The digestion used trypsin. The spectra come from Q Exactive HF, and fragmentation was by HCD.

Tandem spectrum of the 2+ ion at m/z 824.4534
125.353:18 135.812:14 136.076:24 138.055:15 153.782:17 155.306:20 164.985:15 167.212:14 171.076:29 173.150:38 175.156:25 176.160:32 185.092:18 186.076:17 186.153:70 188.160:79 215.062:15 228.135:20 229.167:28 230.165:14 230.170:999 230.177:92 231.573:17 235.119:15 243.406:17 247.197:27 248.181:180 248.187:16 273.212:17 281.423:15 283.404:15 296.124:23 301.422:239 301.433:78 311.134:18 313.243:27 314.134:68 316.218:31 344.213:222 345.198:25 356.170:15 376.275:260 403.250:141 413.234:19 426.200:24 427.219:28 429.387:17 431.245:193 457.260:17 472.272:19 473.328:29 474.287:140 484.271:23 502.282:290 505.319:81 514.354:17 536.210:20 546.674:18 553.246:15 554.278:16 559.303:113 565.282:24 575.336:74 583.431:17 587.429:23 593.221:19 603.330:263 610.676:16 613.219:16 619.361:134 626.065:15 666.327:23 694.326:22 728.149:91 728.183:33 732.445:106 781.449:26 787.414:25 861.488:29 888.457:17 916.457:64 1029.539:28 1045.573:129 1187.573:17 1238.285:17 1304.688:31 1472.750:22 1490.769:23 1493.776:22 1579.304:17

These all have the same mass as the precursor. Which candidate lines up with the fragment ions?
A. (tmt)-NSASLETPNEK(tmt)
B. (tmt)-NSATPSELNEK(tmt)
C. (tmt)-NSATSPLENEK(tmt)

Result: B, (tmt)-NSATPSELNEK(tmt). b and y ions matched to peaks: 8 for A, 14 for B and 12 for C.

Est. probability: 99%
Interpreted peaks: 185.092 -> int(PS) | 228.135 -> int(LN) | 230.170 -> intact tag | 296.124 -> int(PSE-H2O) | 314.134 -> int(PSE) | 316.218 -> a1 | 344.213 -> b1 | 376.275 -> y1 | 403.250 -> a2 | 413.234 -> b2-H2O | 427.219 -> int(PSEL) | 431.245 -> b2 | 474.287 -> a3 | 484.271 -> b3-H2O | 502.282 -> b3 | 505.319 -> y2 | 575.336 -> a4 | 603.330 -> b4 | 619.361 -> y3 | 732.445 -> y4 | 787.414 -> b6 | 861.488 -> y5 | 888.457 -> a7 | 916.457 -> b7 | 1029.539 -> b8 | 1045.573 -> y7 | 1304.688 -> y10